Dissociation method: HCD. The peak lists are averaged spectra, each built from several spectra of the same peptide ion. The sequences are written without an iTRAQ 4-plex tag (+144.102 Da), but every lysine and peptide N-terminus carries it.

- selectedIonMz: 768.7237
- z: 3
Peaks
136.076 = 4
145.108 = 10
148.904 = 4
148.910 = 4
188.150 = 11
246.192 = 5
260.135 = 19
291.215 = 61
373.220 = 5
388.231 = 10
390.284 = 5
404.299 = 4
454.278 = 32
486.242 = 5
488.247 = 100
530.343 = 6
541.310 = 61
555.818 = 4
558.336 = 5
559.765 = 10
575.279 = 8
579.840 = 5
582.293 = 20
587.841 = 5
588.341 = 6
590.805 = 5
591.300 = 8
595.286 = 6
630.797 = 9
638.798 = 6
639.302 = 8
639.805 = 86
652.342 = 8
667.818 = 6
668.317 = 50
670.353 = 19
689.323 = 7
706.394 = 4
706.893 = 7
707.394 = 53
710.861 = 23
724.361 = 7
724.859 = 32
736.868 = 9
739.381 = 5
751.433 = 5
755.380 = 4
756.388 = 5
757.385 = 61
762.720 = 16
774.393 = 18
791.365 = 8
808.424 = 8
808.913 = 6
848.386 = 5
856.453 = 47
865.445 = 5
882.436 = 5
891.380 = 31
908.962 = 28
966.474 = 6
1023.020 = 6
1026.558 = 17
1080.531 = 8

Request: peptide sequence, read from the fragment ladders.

With a charge of 3+, the precursor at m/z 768.7237 amounts to 2303.149 Da as a neutral molecule.

Starting from water plus a proton (19.018), the y series reads from the C-terminus:
y1 291.215: +272.197 = K(+144.10)
y2 454.278: +163.063 = Y
y3 541.310: +87.032 = S
y4 670.353: +129.043 = E
y5 757.385: +87.032 = S
y6 856.453: +99.068 = V
y8 1026.558: +170.105 = possibly A + V, or G + L/I (order not shown)
From the last y ion up to MH+: 1277.60 = a gap that this step does not resolve

In the b series, reading runs from the N-terminus and begins at a proton (1.007):
b1 260.135: +259.128 = D with the terminal +144.10
b2 373.220: +113.085 = L/I
b3 488.247: +115.027 = D
b4 575.279: +87.032 = S
b5 689.323: +114.044 = N
b7 891.380: +202.057 = possibly D + S (order not shown)

The complement of y 1026.558 lies 387.23 from b 891.380: possibly D + K(+144.10) (order not shown)

From these steps alone: DLDSN{202.057}{387.23}{170.105}VSESYK. L stands for leucine or isoleucine, which have the same mass.

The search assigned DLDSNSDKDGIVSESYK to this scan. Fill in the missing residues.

202.057: SD, 202.059 by calculation
387.23: K[iTRAQ4plex]D, 387.224 by calculation
170.105: GI, 170.106 by calculation
Calculated mass 2303.149 Da; observed 2303.149 Da.

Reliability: confident, 99%
Fragment ions:
291.215,y1
454.278,y2
541.310,y3
670.353,y4
757.385,y5
856.453,y6
1026.558,y8
707.394,y10²⁺
808.424,y12²⁺
865.445,y13²⁺
908.962,y14²⁺
966.474,y15²⁺
1023.020,y16²⁺
260.135,b1
373.220,b2
488.247,b3
575.279,b4
689.323,b5
891.380,b7
582.293,b8²⁺
639.805,b9²⁺
668.317,b10²⁺
724.859,b11²⁺
774.393,b12²⁺
882.436,b14²⁺
652.342,y4-H2O
739.381,y5-H2O
756.388,y11-NH3²⁺
630.797,b9-H2O²⁺
762.720,p-H2O³⁺
388.231,internal DK
558.336,internal KDGI
136.076,imm Y
145.108,cleaved tag
808.913,y12²⁺ 13C